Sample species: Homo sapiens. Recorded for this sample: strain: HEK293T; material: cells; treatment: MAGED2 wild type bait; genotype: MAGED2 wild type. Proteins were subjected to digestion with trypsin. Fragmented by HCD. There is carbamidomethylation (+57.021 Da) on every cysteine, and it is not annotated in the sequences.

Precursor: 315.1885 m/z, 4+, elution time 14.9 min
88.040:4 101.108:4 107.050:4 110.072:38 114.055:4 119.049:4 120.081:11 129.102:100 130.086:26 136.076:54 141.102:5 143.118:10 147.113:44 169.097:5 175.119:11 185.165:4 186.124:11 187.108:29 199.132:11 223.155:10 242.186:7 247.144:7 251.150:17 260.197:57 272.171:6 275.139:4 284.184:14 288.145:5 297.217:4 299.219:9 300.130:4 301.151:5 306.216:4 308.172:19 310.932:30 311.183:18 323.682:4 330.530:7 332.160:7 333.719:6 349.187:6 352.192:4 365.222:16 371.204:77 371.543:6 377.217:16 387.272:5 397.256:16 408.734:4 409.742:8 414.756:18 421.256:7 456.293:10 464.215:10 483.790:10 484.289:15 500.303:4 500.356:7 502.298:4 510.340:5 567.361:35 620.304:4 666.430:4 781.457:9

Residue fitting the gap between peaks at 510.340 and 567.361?
A residue mass of 57.021, that of glycine (G), matches the observed gap of 57.021.

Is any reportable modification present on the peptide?
The answer is no.

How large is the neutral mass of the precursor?
By the relation M = (m/z − 1.00728) × 4, M is 1256.725 Da.

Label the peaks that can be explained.
m/z 147.113: y1+ +K
m/z 260.197: y2+ +I
m/z 397.256: y3+ +H
m/z 199.132: y3++
m/z 510.340: y4+ +L
m/z 567.361: y5+ +G
m/z 284.184: y5++
m/z 666.430: y6+ +V
m/z 333.719: y6++
m/z 781.457: y7+ +D
m/z 483.790: y9++ +GK
m/z 377.217: y10+++ +Y
m/z 349.187: b3+ +KYG
m/z 129.102: y1-H2O+
m/z 130.086: y1-NH3+
m/z 242.186: y2-H2O+
m/z 275.139: b2-NH3+
m/z 332.160: b3-NH3+
m/z 288.145: b5-NH3++
m/z 101.108: a1+
m/z 310.932: precursor-NH3++++
m/z 186.124: internal GK
m/z 223.155: internal LH-CO
m/z 251.150: internal LH
m/z 301.151: internal GKD
m/z 308.172: internal GLH
m/z 421.256: internal GLHI
m/z 464.215: internal YGKD
m/z 88.040: imm. D
m/z 110.072: imm. H
m/z 136.076: imm. Y
m/z 311.183: precursor-NH3++++ iso1

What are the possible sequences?
KYGKDVGLHIK
Conf.: 99%

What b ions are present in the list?
b3.

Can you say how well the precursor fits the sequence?
A theoretical m/z of 315.1883 puts the error at +0.6 ppm.